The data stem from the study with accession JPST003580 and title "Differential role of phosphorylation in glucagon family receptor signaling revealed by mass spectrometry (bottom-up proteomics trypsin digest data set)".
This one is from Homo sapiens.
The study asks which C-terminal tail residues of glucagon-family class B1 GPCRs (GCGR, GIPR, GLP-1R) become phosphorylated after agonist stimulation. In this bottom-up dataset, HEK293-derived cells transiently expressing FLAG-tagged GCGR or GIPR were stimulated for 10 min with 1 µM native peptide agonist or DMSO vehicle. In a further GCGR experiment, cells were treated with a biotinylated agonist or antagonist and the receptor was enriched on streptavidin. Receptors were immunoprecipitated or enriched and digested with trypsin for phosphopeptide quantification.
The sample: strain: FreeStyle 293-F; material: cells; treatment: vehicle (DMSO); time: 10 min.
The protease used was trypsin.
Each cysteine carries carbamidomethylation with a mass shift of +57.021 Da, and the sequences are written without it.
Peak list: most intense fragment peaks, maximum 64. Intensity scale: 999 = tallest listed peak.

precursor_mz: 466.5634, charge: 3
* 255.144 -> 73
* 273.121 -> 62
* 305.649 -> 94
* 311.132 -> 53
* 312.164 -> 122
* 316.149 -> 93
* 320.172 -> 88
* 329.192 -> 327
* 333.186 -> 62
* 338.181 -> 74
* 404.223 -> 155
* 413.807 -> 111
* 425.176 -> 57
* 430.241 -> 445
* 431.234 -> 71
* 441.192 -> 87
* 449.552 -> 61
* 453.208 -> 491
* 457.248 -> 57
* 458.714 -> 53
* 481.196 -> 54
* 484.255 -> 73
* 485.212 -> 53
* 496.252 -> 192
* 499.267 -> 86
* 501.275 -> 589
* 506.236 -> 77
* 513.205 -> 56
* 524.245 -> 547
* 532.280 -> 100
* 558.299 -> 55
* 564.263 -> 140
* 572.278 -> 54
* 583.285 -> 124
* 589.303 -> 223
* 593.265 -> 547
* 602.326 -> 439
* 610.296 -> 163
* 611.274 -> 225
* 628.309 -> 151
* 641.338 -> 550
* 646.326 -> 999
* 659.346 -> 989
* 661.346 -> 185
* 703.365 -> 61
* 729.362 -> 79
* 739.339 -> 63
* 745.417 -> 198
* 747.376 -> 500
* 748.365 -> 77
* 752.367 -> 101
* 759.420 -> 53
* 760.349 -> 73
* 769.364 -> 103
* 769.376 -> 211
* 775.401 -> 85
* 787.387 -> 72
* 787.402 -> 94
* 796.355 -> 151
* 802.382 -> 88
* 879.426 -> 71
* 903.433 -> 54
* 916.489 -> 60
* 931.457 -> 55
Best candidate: HSLDASQGTATGPR
Confidence: confident, 99%
Formula: C56H92N20O22
Calculated monoisotopic mass: 1396.6695 Da
Cleavages seen: 9 of 13
Taxon: Homo sapiens
Precursor neutral mass: 1396.668 Da
Stretches of unproven order: H1-L3, G12-R14
Matched peaks: y3 at 329.192, y4 at 430.241, y5 at 501.275, y6 at 602.326, y7 at 659.346, y8 at 787.402, b3 at 338.181, b4 at 453.208, b5 at 524.245, b6 at 611.274, b7 at 739.339, b8 at 796.355, y2-NH3 at 255.144, y3-NH3 at 312.164, y5-NH3 at 484.255, y7-H2O at 641.338, b3-H2O at 320.172, b5-H2O at 506.236, b6-H2O at 593.265, a5 at 496.252, a6 at 583.285, internal-SLD at 316.149